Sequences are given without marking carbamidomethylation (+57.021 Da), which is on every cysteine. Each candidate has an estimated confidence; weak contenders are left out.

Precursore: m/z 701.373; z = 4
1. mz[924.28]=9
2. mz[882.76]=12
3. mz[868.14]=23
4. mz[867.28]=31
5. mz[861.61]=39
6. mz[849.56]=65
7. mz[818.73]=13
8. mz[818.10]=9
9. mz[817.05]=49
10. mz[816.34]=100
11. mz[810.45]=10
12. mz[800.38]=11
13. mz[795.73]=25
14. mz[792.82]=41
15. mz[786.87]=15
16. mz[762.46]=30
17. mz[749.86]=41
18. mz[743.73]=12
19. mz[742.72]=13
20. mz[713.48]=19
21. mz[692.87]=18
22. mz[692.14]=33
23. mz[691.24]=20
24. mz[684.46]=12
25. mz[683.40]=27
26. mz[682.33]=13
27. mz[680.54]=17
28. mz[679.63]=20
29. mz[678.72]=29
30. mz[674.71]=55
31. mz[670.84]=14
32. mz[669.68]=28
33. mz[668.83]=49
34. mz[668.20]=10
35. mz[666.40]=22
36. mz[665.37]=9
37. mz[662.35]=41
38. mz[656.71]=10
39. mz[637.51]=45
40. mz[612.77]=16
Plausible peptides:
1. GTVVAEKDRPHEGTRPVHAVFVSEGK (99%)
Formula: C122H196N38O38 | Calculated mass: 2801.4573 Da | Share of listed intensity explained: 15% | Protein's organism: Mus musculus | Stretches of unproven order: G1-V4, A5-D8, P10-E12, G13-V20, F21-K26
Annotation:
666.40: y6
742.72: y14 2+
800.38: b8
816.34: y22 3+
924.28: y17 2+

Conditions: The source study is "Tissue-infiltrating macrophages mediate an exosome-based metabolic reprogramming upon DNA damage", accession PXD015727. The sample was prepared from Mus musculus. Experimental condition: run type: fraction series; material: bone marrow-derived macrophage conditioned medium; medium: serum-free medium; time: 24 hours culture; extract: SDS-PAGE gel slices, in-gel trypsin digest. The peptides result from digestion with trypsin. Data were collected on LTQ Orbitrap. MS2 resolution: low (0.5 m/z tolerance).